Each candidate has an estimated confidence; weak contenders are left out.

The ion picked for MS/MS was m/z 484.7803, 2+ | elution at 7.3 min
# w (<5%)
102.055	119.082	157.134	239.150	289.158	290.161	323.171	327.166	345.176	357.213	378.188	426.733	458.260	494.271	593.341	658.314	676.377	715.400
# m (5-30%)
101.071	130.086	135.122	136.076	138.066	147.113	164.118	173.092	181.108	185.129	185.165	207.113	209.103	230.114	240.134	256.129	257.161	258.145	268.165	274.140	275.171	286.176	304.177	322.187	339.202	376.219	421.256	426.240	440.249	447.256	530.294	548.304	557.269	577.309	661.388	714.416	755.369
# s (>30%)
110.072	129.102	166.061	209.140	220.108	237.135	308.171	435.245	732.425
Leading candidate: VHAITATQK, probability 99%
Calculated monoisotopic mass: 967.5451 Da | Mass error: +1.0 ppm | Specificity: one end was not made by the enzyme | Order not shown by the fragments: none
What each peak is:
101.071  immonium Q
110.072  immonium H
129.102  y(1)-H2O
130.086  y(1)-NH3
147.113  y(1)
157.134  internal AI-CO
173.092  internal TA
181.108  internal HA-CO
185.129  internal AI
209.103  internal HA
209.140  a(2)
230.114  internal TQ
237.135  b(2)
256.129  internal TAT-H2O
257.161  y(2)-H2O
258.145  y(2)-NH3
268.165  internal AIT-H2O
274.140  internal TAT
275.171  y(2)
286.176  internal AIT
290.161  b(3)-H2O
308.171  b(3)
322.187  internal HAI
357.213  internal AITA
376.219  y(3)
421.256  b(4)
426.240  y(8)-H2O²⁺
426.733  y(8)-NH3²⁺
435.245  y(8)²⁺
447.256  y(4)
530.294  y(5)-H2O
548.304  y(5)
593.341  b(6)
661.388  y(6)
676.377  b(7)-H2O
714.416  y(7)-H2O
715.400  y(7)-NH3
732.425  y(7)

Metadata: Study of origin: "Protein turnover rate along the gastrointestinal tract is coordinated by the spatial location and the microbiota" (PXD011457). Sample organism: Mus musculus. Sample conditions: treatment: germ-free. Digestion protease: trypsin. These are HCD spectra.